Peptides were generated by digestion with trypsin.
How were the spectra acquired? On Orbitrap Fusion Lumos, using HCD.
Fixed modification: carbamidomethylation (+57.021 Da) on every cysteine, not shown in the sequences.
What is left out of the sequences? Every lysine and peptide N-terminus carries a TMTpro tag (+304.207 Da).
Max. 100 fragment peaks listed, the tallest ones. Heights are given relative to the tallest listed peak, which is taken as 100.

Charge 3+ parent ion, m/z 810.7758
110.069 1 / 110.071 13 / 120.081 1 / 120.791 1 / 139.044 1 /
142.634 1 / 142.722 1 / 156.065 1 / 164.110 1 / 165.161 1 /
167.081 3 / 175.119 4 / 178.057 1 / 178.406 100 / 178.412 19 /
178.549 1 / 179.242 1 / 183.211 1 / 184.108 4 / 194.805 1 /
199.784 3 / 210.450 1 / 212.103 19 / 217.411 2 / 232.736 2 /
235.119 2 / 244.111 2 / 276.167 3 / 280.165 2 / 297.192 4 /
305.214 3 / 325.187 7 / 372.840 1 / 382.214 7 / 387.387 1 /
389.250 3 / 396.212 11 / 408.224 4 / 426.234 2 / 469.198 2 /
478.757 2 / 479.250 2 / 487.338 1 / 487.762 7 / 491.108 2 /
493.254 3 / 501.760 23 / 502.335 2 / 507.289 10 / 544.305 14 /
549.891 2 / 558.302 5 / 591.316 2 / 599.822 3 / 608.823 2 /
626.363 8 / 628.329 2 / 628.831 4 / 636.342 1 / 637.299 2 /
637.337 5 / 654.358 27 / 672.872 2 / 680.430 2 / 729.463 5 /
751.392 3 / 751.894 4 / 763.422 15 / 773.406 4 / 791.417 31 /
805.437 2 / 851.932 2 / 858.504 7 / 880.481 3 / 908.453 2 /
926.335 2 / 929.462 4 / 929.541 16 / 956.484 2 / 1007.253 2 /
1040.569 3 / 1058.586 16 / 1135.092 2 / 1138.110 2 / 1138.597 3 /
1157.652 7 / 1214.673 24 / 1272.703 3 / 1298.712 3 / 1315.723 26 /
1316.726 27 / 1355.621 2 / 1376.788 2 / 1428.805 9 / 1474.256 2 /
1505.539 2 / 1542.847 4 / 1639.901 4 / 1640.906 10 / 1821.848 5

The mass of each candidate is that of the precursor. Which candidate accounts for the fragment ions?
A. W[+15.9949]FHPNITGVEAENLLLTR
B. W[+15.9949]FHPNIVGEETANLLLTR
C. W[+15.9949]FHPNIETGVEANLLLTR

Candidate A, W[+15.9949]FHPNITGVEAENLLLTR. b and y ions that find a matching peak: 24 for A, 19 for B and 18 for C.

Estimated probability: 0.90
Matched peaks: 791.417: b3, 1316.726: y12 iso1, 654.358: b2, 1315.723: y12, 1214.673: y11, 501.760: b5++, 212.103: internal-PN, 929.541: y8, 1058.586: y9, 763.422: a3, 110.071: imm. H, 396.212: b3++, 507.289: b1, 1428.805: y13, 626.363: a2, 1157.652: y10, 325.187: internal-PNI, 858.504: y7, 558.302: b6++, 729.463: y6, 637.337: b8++, 175.119: y1, 1542.847: y14, 184.108: internal-PN-CO, 1639.901: y15, 751.894: b10++ iso1, 773.406: b3-H2O, 751.392: b10++, 1040.569: y9-H2O, 389.250: y3, 305.214: tag ion, 276.167: y2, 599.822: b7-H2O++, 908.453: b13++, 235.119: internal-HP, 608.823: b7++, 628.329: b8-H2O++, 426.234: internal-PNIT, 502.335: y4, 956.484: b14-NH3++, 636.342: b2-H2O, 120.081: imm. F